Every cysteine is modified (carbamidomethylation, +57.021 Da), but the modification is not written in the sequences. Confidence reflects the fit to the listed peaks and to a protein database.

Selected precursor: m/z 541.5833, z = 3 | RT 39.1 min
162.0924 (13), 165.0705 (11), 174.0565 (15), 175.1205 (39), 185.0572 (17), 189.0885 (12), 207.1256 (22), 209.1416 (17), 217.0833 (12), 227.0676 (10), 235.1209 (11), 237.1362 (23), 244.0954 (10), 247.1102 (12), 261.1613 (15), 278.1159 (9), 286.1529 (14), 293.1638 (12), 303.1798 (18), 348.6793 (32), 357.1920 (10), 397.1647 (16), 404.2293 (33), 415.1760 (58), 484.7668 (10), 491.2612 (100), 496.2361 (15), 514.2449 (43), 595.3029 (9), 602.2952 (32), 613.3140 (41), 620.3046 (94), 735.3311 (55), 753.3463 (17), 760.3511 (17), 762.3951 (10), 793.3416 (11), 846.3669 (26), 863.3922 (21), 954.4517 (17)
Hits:
1) SW[Trp->Kynurenin]HVVM[Oxidation]QDESTQR | 0.85
Modified residues: oxidation to kynurenine on W2 and oxidation on M6; Elemental formula: C66H103N21O25S; Theoretical neutral mass: 1621.7155 Da; Intensity explained: 75%; Observed mass: 1621.728 Da
Matched peaks: [(175.12, "y1"), (189.09, "int(ST)"), (209.14, "int(HV-CO)"), (217.08, "int(ES)"), (237.14, "int(HV)"), (244.10, "int(QD)"), (278.12, "b2"), (286.15, "y2-NH3"), (303.18, "y2"), (397.16, "b3-H2O"), (404.23, "y3"), (415.18, "b3"), (491.26, "y4"), (496.24, "b4-H2O"), (514.24, "b4"), (595.30, "b5-H2O"), (602.30, "y5-H2O"), (613.31, "b5"), (620.30, "y5"), (735.33, "y6"), (760.35, "b6"), (846.37, "y7-NH3"), (863.39, "y7")]

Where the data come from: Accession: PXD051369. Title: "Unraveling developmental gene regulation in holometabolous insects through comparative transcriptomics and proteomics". The sample was sourced from Bombyx mori. Sample conditions: material: whole animal; time: egg, freshly laid (white); stage: egg. Proteolysis was carried out with trypsin. Peptides were fragmented with HCD and the spectra were recorded on Orbitrap Exploris 480.